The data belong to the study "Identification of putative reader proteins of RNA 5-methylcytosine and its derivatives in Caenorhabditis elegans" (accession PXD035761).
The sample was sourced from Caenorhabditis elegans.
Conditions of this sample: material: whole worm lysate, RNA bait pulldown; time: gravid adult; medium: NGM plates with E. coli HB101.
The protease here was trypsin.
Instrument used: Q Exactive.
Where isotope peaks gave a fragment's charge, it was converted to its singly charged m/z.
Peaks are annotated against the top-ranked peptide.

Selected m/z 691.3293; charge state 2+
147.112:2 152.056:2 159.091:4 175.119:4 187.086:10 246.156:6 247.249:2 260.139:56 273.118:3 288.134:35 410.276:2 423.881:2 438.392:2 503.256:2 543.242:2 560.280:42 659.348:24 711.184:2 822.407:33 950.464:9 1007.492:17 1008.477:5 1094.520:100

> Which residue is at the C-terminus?
Lysine (K).

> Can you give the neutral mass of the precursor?
1380.644 Da, obtained as 2 × (m/z − 1.00728).

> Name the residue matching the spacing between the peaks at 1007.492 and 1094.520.
Spacing 87.028 -> serine (S), residue mass 87.032.

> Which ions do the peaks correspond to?
  147.112 y1
  822.407 y6
  950.464 y7
  1007.492 y8
  1094.520 y9
  288.134 b2
  260.139 a2
  273.118 internal SGQ
  159.091 immonium W

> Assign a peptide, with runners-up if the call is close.
WTSGQWMTEKK, probability 0.99

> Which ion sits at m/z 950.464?
The signal at m/z 950.464 corresponds to y7, namely the last 7 residues (QWMTEKK), charge 1+.

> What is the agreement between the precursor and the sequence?
Error in ppm: -4.0 (calculated m/z 691.3321).

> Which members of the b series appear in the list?
b2.

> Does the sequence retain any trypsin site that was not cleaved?
Total missed: 1 (after K10).